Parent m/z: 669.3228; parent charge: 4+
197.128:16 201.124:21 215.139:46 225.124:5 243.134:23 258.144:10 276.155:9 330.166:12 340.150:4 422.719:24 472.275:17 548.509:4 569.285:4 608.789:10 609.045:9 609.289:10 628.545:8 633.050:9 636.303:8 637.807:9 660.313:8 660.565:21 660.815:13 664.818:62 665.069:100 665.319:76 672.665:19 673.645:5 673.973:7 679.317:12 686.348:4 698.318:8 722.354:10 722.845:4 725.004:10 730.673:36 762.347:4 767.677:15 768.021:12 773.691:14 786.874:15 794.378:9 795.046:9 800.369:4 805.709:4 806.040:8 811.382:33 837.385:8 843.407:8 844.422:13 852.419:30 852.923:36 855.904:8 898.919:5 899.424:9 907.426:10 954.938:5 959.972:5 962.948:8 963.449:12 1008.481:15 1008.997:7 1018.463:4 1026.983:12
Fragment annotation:
- 215.139: a2
- 225.124: b2-18
- 243.134: b2
- 258.144: y2-18
- 276.155: y2
- 422.719: y6(2+)
- 569.285: int EPRW
- 608.789: y19(4+)
- 609.045: y19(4+)+i
- 664.818: precursor-18(4+)
- 665.069: precursor-17(4+)
- 665.319: precursor-17(4+)+i
- 722.354: y11(2+)
- 730.673: y17(3+)
- 773.691: y18(3+)
- 786.874: y12(2+)
- 800.369: b19(3+)
- 811.382: y19(3+)
- 898.919: y14(2+)
- 899.424: y14(2+)+i
- 962.948: y15(2+)
- 963.449: y15(2+)+i
- 1018.463: y16-17(2+)
- 1026.983: y16(2+)
Possible sequences: {"ELLEHQQSHEGERQEPRWEEK": "very high"}
Mods: none; Calculated monoisotopic mass: 2673.2532 Da; Cleavages seen: 10 of 20; Protein: Zinc finger protein 646 (ZNF646, O15015); Residues: 308-328; Protein's organism: Homo sapiens; Precursor neutral mass: 2673.262 Da

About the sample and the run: The specimen is from Homo sapiens. Recorded for this sample: strain: U2OS; treatment: untreated; time: 0 h; extract: His10-SUMO-2 conjugate purification (denaturing). The peptides come from proteins digested with trypsin. Fragmented by HCD.